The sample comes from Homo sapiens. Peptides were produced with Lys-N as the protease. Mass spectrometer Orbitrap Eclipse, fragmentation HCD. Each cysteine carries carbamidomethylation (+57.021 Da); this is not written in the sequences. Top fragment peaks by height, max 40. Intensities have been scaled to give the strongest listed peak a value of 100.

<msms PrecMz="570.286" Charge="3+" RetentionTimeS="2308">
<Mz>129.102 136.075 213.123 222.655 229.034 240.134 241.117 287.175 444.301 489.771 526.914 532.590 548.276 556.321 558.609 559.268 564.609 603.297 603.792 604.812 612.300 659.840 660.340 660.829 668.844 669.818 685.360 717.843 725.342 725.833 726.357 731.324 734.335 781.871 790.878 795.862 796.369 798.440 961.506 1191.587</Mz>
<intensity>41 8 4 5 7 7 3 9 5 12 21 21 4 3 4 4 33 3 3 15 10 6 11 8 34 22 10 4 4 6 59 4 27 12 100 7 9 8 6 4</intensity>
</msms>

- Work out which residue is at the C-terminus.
  Leucine or isoleucine, i.e. L/I.

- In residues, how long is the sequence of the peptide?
  Its length is 13 residues.

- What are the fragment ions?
    444.301 y3 +RRI
  222.655 y3^2+
  287.175 y4^2+ +E
  489.771 y7^2+ +YLE
  604.812 y9^2+ +TE
  668.844 y10^2+ +Q
  726.357 y11^2+ +D
  790.878 y12^2+ +E
  731.324 b6
  556.321 y4-NH3
  685.360 y5-NH3
  798.440 y6-NH3
  961.506 y7-NH3
  1191.587 y9-NH3
  659.840 y10-H2O^2+
  717.843 y11-NH3^2+
  781.871 y12-H2O^2+
  240.134 b2-H2O
  241.117 b2-NH3
  564.609 precursor-NH3^3+
  136.075 immonium Y

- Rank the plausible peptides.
  KEDQTEYLEERRI (high)

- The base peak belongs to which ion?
  mz=790.878; ion=y12^2+; description=the last 12 residues (EDQTEYLEERRI), charge 2+

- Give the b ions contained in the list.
  b6.

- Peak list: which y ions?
  y3, y4, y7, y9, y10, y11 and y12.